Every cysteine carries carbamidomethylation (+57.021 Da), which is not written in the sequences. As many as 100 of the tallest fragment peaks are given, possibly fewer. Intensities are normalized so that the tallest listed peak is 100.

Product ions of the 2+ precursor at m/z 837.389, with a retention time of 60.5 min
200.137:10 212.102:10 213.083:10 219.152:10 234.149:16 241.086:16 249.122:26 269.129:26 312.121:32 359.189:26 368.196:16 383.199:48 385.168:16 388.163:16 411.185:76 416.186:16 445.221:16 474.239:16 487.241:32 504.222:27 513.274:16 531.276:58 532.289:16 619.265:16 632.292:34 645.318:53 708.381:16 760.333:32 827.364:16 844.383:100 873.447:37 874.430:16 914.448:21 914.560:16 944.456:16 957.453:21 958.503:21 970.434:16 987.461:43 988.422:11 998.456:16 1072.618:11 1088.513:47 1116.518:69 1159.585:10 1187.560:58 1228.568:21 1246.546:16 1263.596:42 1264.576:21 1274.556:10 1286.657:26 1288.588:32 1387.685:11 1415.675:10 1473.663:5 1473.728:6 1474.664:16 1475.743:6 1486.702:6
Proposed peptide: [-17.0265]-QEAVFENLDNPGETK
Posterior probability: 99%
Elemental formula: C72H108N18O28
Explained intensity: 41%
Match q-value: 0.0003
Matched peaks:
531.276	y5+
645.318	y6+
760.333	y7+
873.447	y8+
987.461	y9+
1116.518	y10+
1263.596	y11+
632.292	y11++
241.086	b2+
312.121	b3+
411.185	b4+
359.189	y3-H2O+
513.274	y5-H2O+
970.434	y9-NH3+
1246.546	y11-NH3+
1415.675	y13-H2O+
213.083	a2+
385.168	int(PGET)

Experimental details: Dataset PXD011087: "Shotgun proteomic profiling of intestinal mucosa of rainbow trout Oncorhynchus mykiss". Sample origin: Oncorhynchus mykiss. Experimental condition: material: posterior intestinal mucosa; treatment: Yersinia ruckeri biotype 2 (A7959-11) bath exposure; time: 3 days post exposure; extract: FASP tryptic digest. Proteolysis was carried out with trypsin. The instrument was TripleTOF 5600.